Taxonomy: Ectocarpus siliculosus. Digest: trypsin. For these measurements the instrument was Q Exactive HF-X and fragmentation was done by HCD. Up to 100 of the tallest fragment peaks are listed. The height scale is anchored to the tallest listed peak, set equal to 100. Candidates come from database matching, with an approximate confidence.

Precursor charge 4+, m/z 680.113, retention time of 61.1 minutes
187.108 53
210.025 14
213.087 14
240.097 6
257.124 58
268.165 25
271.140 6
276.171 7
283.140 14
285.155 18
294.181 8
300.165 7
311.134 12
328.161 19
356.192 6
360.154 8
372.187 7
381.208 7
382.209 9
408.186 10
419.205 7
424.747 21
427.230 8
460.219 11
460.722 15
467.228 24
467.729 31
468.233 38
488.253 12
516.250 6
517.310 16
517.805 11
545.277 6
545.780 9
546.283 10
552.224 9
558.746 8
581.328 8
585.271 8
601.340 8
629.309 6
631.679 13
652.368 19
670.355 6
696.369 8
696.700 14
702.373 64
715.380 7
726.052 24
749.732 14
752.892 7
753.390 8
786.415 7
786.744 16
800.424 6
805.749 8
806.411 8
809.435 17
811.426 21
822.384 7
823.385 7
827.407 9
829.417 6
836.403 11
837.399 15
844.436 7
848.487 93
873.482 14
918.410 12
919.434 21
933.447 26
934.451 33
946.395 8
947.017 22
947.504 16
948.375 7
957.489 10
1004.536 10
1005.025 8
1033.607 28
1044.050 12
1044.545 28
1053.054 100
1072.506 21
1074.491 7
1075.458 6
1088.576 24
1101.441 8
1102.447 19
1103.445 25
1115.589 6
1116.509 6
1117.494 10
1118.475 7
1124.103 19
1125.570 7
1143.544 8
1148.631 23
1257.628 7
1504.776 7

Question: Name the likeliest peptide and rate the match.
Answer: VSVGQAAPDFKLNNQN[Deamidated]GKPVALSSFK [98%]

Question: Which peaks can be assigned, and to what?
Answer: 187.108 b2 | 213.087 PD internal | 257.124 GQA internal | 268.165 b3-18 | 271.140 QAA internal | 276.171 y2-18 | 285.155 VGQ internal | 294.181 y2 | 328.161 GQAA internal | 356.192 VGQA internal | 360.154 PDF internal | 372.187 SVGQ internal | 381.208 y3 | 424.747 y8(2+) | 488.253 PDFK internal | 517.310 y10(2+) | 581.328 y5 | 631.679 y17(3+) | 652.368 y6 | 702.373 y19(3+) | 715.380 PDFKLN internal | 726.052 y20(3+) | 749.732 y21(3+) | 752.892 y14(2+) | 753.390 y14(2+)+i | 800.424 y15-18(2+) | 809.435 y15(2+) | 811.426 y23(3+) | 848.487 y8 | 873.482 y16(2+) | 947.017 y17(2+) | 1004.536 y18(2+) | 1033.607 y10 | 1044.050 y19-18(2+) | 1044.545 y19-17(2+) | 1053.054 y19(2+) | 1088.576 y20(2+) | 1115.589 y21-17(2+) | 1124.103 y21(2+) | 1148.631 y11 | 1504.776 y14

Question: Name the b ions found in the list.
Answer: b2.

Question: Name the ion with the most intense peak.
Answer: Identity of m/z 1053.054: y19(2+) - the last 19 residues (PDFKLNNQNGKPVALSSFK), charge 2+.

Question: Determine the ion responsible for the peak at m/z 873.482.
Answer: m/z: 873.482 | Ion: y16(2+) | Description: the last 16 residues (KLNNQNGKPVALSSFK), charge 2+